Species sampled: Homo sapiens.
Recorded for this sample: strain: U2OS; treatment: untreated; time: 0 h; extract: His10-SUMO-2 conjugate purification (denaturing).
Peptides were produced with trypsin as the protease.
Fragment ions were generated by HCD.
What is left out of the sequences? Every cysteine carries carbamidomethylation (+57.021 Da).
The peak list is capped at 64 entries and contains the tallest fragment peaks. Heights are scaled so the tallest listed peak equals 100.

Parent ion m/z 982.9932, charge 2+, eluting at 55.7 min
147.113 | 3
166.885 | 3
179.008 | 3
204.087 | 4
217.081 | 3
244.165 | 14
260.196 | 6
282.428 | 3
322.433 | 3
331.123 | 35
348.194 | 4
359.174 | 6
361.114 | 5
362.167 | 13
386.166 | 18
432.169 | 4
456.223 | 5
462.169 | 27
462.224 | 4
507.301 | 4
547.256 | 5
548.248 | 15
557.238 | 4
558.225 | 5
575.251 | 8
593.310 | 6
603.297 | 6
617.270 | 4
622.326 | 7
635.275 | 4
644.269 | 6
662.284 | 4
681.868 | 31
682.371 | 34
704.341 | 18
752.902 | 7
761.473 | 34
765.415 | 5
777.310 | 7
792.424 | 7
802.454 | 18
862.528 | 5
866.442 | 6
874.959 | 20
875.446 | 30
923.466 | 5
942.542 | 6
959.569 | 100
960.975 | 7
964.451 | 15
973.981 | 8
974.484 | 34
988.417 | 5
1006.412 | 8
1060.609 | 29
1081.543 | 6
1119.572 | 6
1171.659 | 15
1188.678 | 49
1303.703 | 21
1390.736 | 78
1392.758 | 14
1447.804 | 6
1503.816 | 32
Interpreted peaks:
147.113	y_1 +K
260.196	y_2 +L
761.473	y_6
862.528	y_7 +T
959.569	y_8 +P
1060.609	y_9 +T
1188.678	y_10 +Q
1303.703	y_11 +D
1390.736	y_12 +S
1503.816	y_13 +L
874.959	y_15^2 +NM
217.081	b_2 +TD
331.123	b_3 +N
462.169	b_4 +M
575.251	b_5 +L
662.284	b_6 +S
777.310	b_7 +D
1006.412	b_9 +QT
942.542	y_8-NH3
1171.659	y_10-NH3
866.442	y_15-NH3^2
923.466	y_16-H2O^2
557.238	b_5-H2O
558.225	b_5-NH3
644.269	b_6-H2O
988.417	b_9-H2O
547.256	a_5
973.981	prec-H2O^2
974.484	prec-NH3^2
359.174	int(NML)
Possible sequences:
1. TDNMLSDQTPTPTRFLK (very strong)
PTMs: none
Molecular formula: C84H137N23O29S
Mass error: +2.3 ppm
Explained intensity: 63%
Species: Homo sapiens
Measured neutral mass: 1963.972 Da
Order not shown by the fragments: T1-D2, P12-F15